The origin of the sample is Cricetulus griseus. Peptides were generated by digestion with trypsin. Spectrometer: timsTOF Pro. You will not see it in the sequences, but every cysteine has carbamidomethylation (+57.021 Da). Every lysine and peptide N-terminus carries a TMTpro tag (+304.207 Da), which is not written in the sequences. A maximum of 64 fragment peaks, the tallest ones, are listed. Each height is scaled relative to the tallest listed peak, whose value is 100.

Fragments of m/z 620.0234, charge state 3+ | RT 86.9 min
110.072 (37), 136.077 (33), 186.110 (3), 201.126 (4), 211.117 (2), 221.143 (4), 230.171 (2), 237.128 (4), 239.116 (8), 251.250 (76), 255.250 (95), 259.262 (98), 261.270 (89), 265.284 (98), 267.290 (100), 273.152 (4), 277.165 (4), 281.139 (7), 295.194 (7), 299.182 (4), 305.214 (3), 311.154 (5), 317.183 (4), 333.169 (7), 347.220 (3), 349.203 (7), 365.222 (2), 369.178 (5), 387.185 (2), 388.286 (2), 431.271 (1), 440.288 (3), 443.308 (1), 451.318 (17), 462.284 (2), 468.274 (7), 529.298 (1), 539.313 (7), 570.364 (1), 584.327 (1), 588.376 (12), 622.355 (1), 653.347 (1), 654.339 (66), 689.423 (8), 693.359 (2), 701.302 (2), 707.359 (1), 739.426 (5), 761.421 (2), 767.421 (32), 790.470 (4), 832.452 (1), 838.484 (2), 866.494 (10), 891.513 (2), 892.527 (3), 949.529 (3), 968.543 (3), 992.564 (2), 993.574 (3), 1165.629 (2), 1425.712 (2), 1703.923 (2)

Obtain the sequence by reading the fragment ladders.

The precursor ion (m/z 620.0234, charge 3+) has a neutral mass of 1857.048 Da.

In the y series, reading runs from the C-terminus and begins at water plus a proton (19.018):
y1 451.318: +432.300 = K(+304.21)
y2 588.376: +137.058 = H
y3 689.423: +101.047 = T
y4 790.470: +101.047 = T
y5 891.513: +101.043 = T
y6 992.564: +101.051 = T
What is left from the last y ion to MH+: 865.49 = a stretch of undetermined residues

b ions read from the N-terminal end; the starting point is a proton (1.007):
b1 468.274: +467.267 = Y with the terminal +304.21
b2 539.313: +71.039 = A
b3 654.339: +115.026 = D
b4 767.421: +113.082 = L/I
b5 866.494: +99.073 = V

The peptide matched here is YADIVTTTTHK; its mass is calculated as 1857.049 Da. Telling L from I takes more than these masses.

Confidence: high
Identified fragments: 110.072 -> imm. H, 136.077 -> imm. Y, 305.214 -> intact tag, 451.318 -> y(1), 468.274 -> b(1), 539.313 -> b(2), 570.364 -> y(2)-H2O, 588.376 -> y(2), 654.339 -> b(3), 689.423 -> y(3), 739.426 -> a(4), 767.421 -> b(4), 790.470 -> y(4), 866.494 -> b(5), 891.513 -> y(5), 949.529 -> b(6)-H2O, 992.564 -> y(6)